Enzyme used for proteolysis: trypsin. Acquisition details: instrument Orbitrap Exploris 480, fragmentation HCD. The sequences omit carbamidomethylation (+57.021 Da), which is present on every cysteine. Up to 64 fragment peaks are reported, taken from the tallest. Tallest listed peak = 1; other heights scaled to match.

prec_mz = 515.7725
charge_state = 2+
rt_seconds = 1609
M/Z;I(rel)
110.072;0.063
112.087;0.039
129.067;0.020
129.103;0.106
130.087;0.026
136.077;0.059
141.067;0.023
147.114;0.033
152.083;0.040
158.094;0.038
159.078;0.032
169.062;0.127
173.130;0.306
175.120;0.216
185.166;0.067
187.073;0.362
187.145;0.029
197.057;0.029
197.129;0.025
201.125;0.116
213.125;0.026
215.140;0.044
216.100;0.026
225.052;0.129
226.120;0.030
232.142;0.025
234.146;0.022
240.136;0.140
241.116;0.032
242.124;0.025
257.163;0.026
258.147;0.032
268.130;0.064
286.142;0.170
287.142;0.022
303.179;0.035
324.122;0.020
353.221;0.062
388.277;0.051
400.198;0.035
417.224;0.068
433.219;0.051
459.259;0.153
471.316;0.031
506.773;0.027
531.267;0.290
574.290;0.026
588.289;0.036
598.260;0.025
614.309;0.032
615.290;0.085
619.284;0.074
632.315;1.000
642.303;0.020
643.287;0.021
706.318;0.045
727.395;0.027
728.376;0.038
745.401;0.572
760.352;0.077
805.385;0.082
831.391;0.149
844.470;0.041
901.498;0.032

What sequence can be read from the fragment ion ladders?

For the precursor at m/z 515.7725 in charge state 2+, the neutral mass is 1029.530 Da.

Here is the y series, read from the C-terminus and starting from water plus a proton (19.018):
y1 175.120: +156.102 = R
y2 303.179: +128.059 = Q
y3 417.224: +114.045 = N
y4 531.267: +114.043 = N
y5 632.315: +101.048 = T
y6 745.401: +113.086 = L/I
y7 844.470: +99.069 = V
y8 901.498: +57.028 = G
Between the last y ion and the whole peptide (MH+): 129.04 = E

b ions, from the N-terminus, starting at a proton (1.007):
b 187.073: +186.066 = a gap that may be W, or A + D, or E + G (this step gives no order)
b 286.142: +99.069 = V

The matching peptide is EGVITNNQR; 1029.520 Da is its calculated mass. The masses do not tell L from I, so that choice is not read from the ladders.

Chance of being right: 0.99
Identified fragments: [(112.087, "imm(R-NH3)"), (158.094, "y1-NH3"), (159.078, "a2"), (169.062, "b2-H2O"), (175.120, "y1"), (187.073, "b2"), (187.145, "internal-IT-CO"), (197.129, "internal-IT-H2O"), (215.140, "internal-IT"), (216.100, "internal-TN"), (258.147, "a3"), (268.130, "b3-H2O"), (286.142, "b3"), (303.179, "y2"), (400.198, "y3-NH3"), (417.224, "y3"), (531.267, "y4"), (615.290, "y5-NH3"), (632.315, "y5"), (727.395, "y6-H2O"), (728.376, "y6-NH3"), (745.401, "y6"), (844.470, "y7"), (901.498, "y8")]